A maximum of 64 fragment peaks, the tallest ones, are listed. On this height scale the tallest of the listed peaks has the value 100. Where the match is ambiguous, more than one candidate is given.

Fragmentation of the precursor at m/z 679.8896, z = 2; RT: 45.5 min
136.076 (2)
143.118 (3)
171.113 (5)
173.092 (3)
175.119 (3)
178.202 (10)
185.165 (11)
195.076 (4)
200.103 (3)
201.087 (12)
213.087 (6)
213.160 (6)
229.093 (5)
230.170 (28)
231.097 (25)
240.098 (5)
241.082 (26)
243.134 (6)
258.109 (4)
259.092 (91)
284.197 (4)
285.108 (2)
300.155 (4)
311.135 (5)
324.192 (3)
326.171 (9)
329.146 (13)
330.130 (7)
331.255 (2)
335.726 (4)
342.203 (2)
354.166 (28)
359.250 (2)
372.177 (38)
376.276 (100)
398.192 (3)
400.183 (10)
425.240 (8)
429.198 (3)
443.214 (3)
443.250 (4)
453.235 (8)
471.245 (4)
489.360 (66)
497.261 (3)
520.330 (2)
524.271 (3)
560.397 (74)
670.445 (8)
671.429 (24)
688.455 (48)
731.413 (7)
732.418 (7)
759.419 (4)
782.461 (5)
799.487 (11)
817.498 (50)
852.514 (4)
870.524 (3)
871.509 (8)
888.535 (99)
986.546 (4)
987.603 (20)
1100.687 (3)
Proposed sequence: EELVAEQAIK(tmt)
Confidence: about even, 50%
Runners-up: EELVAEQALK(tmt) [about even, 50%]
The sequence fits with Ile and with Leu.
Fragment assignments (top candidate): 376.276 y1 | 489.360 y2 | 560.397 y3 | 688.455 y4 | 817.498 y5 | 888.535 y6 | 987.603 y7 | 1100.687 y8 | 259.092 b2 | 372.177 b3 | 471.245 b4 | 359.250 y1-NH3 | 670.445 y4-H2O | 671.429 y4-NH3 | 799.487 y5-H2O | 870.524 y6-H2O | 871.509 y6-NH3 | 241.082 b2-H2O | 354.166 b3-H2O | 453.235 b4-H2O | 524.271 b5-H2O | 231.097 a2 | 443.250 a4 | 143.118 internal-VA-CO | 171.113 internal-VA | 173.092 internal-AE-CO | 185.165 internal-LV-CO | 200.103 internal-QA | 201.087 internal-AE | 213.160 internal-LV | 240.098 internal-EQ-H2O | 243.134 internal-EL | 258.109 internal-EQ | 284.197 internal-LVA | 300.155 internal-VAE | 311.135 internal-AEQ-H2O | 324.192 internal-ELV-H2O | 329.146 internal-AEQ | 342.203 internal-ELV | 400.183 internal-AEQA | 230.170 tag ion

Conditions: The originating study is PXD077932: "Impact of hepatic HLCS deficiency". The origin of the sample is Mus musculus. Sample conditions: run type: fraction series; material: liver; genotype: Hlcs floxed; time: 24 h fasted; tmt mix: eGFP-injected control and iCre-injected Hlcs liver knockout; fraction: 3. The peptides come from proteins digested with trypsin. The peptide ions were fragmented by HCD; the mass spectrometer was Orbitrap Fusion Lumos.